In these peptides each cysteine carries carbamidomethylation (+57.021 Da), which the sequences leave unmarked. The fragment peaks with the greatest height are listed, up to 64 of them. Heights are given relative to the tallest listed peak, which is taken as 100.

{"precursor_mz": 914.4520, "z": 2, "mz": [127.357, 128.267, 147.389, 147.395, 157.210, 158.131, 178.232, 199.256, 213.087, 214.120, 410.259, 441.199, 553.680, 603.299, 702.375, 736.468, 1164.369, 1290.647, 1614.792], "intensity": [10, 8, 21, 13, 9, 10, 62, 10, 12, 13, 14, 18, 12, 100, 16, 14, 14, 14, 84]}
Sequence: VNPDLDTENKVPETEK (tentative)
Assignments: 603.30 = y_5 | 702.38 = y_6 +V | 1614.79 = y_14 | 214.12 = b_2 +VN | 213.09 = int. PD | 441.20 = int. PDLD

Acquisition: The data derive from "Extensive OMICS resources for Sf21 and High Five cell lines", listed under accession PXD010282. Organisms in this study: Spodoptera frugiperda and Trichoplusia ni. Sample details: strain: High Five; material: cells; extract: tryptic peptides, high pH reversed-phase prefractionated; method: MaxQuant Andromeda peak list, HCD FTMS. Cleaved with trypsin. Fragment m/z values are singly charged equivalents where a charge could be assigned, and as recorded otherwise.